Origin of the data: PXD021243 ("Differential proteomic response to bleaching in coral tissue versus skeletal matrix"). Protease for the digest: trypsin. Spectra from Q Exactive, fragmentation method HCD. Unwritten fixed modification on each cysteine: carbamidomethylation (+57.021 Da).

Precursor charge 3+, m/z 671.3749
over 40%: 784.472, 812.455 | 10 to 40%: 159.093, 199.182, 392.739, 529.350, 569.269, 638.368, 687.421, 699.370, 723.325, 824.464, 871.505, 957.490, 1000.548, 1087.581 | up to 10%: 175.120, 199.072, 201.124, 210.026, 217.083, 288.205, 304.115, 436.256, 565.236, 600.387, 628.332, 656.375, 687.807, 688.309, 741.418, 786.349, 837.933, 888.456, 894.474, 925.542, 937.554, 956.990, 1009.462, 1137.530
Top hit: ALKEAADIISESPSALQLR (prob. 0.99)
Mods: none
Calculated mass: 2011.0950 Da
Error: +3.9 ppm
Explained intensity: 59%
Backbone bonds with an ion: 11 of 18
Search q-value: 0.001
Fragment ions:
175.120,y1
199.072,internal SE-H2O
201.124,internal IS
217.083,internal SE
288.205,y2
304.115,internal SES
392.739,y7++
436.256,y8++
529.350,y4
600.387,y5
687.421,y6
699.370,b7
784.472,y7
812.455,b8
871.505,y8
925.542,b9
1000.548,y9
1087.581,y10